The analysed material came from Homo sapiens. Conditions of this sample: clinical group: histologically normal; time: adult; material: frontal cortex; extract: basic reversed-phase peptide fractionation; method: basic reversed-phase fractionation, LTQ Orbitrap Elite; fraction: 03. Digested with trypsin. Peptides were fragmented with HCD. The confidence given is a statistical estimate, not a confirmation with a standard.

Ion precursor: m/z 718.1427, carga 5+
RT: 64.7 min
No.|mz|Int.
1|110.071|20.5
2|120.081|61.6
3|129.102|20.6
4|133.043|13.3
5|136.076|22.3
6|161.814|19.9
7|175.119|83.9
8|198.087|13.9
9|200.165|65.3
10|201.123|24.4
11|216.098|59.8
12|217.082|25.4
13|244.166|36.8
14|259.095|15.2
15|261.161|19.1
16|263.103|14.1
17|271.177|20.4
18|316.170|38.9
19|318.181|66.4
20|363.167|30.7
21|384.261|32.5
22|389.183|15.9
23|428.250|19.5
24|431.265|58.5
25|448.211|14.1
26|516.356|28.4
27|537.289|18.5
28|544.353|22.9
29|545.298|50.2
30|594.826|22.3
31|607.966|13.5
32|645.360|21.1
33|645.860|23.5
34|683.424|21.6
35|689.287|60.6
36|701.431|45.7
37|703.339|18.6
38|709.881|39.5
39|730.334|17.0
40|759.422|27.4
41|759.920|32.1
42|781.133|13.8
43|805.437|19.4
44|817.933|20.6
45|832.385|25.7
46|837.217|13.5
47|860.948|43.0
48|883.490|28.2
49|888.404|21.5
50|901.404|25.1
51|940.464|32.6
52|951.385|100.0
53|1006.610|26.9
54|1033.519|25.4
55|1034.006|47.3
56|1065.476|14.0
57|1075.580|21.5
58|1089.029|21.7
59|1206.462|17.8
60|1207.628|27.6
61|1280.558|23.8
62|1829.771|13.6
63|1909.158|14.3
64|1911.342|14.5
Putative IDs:
- RGSDASDFDISEIQSVC(+57.02)SDVETVPQTHRPTPR [90%]
PTMs: carbamidomethylation on C17 | Mass error: +0.5 ppm | Bonds covered: 11 of 31 | From protein: Dystonin (DST, Q03001) | Organism: Homo sapiens | Stretches of unproven order: R1-D7, F8-D9, I10-E12, I13-Q14, S15-V16, C17-D19, P24-P31
Matched peaks: Imm-H 110.07, Imm-F 120.08, Imm-C(cam) 133.04, y1 175.12, internal IQSV 428.25, y9++ 545.30, y10++ 594.83, y11++ 645.36, y11++ isotope 645.86, b7 689.29, y12++ 709.88, y13++ 759.42, y13++ isotope 759.92, y16++ 940.46, b9 951.39, y18++ 1033.52, y19-NH3++ 1089.03, b12 1280.56